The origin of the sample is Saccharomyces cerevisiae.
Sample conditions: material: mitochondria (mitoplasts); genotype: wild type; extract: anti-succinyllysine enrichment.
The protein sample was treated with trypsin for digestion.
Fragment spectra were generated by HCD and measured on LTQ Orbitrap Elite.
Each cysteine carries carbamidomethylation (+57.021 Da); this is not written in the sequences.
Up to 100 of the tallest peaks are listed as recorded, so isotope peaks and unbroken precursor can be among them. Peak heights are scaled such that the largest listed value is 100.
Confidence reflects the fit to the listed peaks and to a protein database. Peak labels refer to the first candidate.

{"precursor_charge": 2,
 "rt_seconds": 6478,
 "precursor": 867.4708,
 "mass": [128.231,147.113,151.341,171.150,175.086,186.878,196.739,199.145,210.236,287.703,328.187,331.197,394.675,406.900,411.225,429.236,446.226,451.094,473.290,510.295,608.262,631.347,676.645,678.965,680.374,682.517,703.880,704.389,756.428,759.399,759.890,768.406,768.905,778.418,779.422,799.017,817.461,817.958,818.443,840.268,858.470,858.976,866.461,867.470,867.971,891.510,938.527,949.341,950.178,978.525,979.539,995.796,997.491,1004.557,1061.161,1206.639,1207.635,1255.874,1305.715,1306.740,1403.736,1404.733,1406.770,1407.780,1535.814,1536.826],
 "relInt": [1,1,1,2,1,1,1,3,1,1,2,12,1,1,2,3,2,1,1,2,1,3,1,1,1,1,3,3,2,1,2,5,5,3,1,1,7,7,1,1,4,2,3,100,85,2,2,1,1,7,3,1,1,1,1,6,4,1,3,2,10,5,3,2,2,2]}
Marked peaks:
| m/z | ion |
|---|---|
| 147.113 | y(1) |
| 171.150 | a(2) |
| 199.145 | b(2) |
| 328.187 | b(3) |
| 331.197 | y(3) |
| 411.225 | b(4)-H2O |
| 429.236 | b(4) |
| 446.226 | y(4) |
| 510.295 | b(5)-H2O |
| 631.347 | y(6) |
| 703.880 | y(12)^2+ |
| 756.428 | b(6) |
| 759.399 | y(13)-H2O^2+ |
| 759.890 | y(13)-NH3^2+ |
| 768.406 | y(13)^2+ |
| 768.905 | y(13)^2+ isotope |
| 778.418 | y(7) |
| 779.422 | y(7) isotope |
| 858.470 | parent-H2O^2+ |
| 858.976 | parent-H2O^2+ isotope |
| 867.470 | parent^2+ |
| 867.971 | parent^2+ isotope |
| 891.510 | y(8) |
| 938.527 | b(8)-H2O |
| 978.525 | y(9) |
| 1206.639 | y(10) |
| 1207.635 | y(10) isotope |
| 1305.715 | y(11) |
| 1403.736 | b(12) |
| 1404.733 | b(12) isotope |
| 1406.770 | y(12) |
| 1407.780 | y(12) isotope |
| 1535.814 | y(13) |
| 1536.826 | y(13) isotope |
Possible identities:
* VVETVK(succ)SLFGKDPSK (confident)
Calculated monoisotopic mass: 1732.9247 Da; Precursor error: +1.3 ppm; Share of listed intensity explained: 85%; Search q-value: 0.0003; Stretches of unproven order: G10-K11, P13-S14